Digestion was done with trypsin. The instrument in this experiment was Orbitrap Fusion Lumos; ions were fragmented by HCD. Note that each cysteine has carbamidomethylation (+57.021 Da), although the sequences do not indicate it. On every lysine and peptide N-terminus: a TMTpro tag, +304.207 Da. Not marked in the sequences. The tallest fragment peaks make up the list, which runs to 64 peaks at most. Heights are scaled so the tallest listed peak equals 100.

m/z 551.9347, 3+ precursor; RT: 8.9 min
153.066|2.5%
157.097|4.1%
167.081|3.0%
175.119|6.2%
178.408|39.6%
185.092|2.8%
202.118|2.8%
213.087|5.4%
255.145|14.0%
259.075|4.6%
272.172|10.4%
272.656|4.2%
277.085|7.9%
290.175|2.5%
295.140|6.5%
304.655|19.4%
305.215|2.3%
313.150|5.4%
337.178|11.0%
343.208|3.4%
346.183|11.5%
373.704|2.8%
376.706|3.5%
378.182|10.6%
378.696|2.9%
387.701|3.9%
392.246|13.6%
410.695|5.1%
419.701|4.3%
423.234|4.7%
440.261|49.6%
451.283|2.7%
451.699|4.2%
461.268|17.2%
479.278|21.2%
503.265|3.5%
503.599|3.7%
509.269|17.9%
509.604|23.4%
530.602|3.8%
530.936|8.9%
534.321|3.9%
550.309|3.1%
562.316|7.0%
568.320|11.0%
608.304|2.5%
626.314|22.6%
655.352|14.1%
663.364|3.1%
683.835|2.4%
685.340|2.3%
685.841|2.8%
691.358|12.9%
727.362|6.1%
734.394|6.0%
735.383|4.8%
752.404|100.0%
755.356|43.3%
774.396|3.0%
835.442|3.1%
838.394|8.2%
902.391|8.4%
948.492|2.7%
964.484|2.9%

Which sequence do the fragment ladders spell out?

The precursor ion at m/z 551.9347 carries charge 3+, so its neutral mass is 1652.782 Da.

From a start of water plus a proton (19.018), the y ions read from the C-terminal end:
y1 175.119: +156.101 = R
y2 272.172: +97.053 = P
y3 343.208: +71.036 = A
y4 440.261: +97.053 = P
y5 568.320: +128.059 = Q
y6 655.352: +87.032 = S
y7 752.404: +97.052 = P
Gap from the last y ion to MH+: 901.39 = a stretch that the mass alone does not identify

b series, read from the N-terminus, starting from a proton (1.007):
b1 392.246: +391.239 = S with the terminal +304.21
b2 479.278: +87.032 = S
b3 626.314: +147.036 = M(+15.99)
b4 755.356: +129.042 = E
b5 902.391: +147.035 = M(+15.99)

The peptide in the match is SSM(ox)EM(ox)PSQPAPR, at 1652.782 Da by calculation.

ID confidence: confident
Assigned peaks: y(1) at 175.119 | y(2) at 272.172 | y(3) at 343.208 | y(4) at 440.261 | y(5) at 568.320 | y(6) at 655.352 | y(7) at 752.404 | y(7)++ at 376.706 | b(1) at 392.246 | b(2) at 479.278 | b(3) at 626.314 | b(4) at 755.356 | b(5) at 902.391 | y(2)-NH3 at 255.145 | y(4)-NH3 at 423.234 | y(7)-H2O at 734.394 | y(7)-NH3 at 735.383 | y(8)-CH4SO at 835.442 | y(9)-CH4SO at 964.484 | b(2)-H2O at 461.268 | b(3)-CH4SO at 562.316 | b(3)-H2O at 608.304 | b(4)-CH4SO at 691.358 | b(5)-CH4SO at 838.394 | a(2) at 451.283 | a(4) at 727.362 | p-CH4SO+++ at 530.602 | internal PS-CO at 157.097 | internal PS-H2O at 167.081 | internal PS at 185.092 | internal M(ox)E-H2O at 259.075 | internal M(ox)E at 277.085 | internal PSQ-H2O at 295.140 | internal PSQ at 313.150 | cleaved tag at 305.215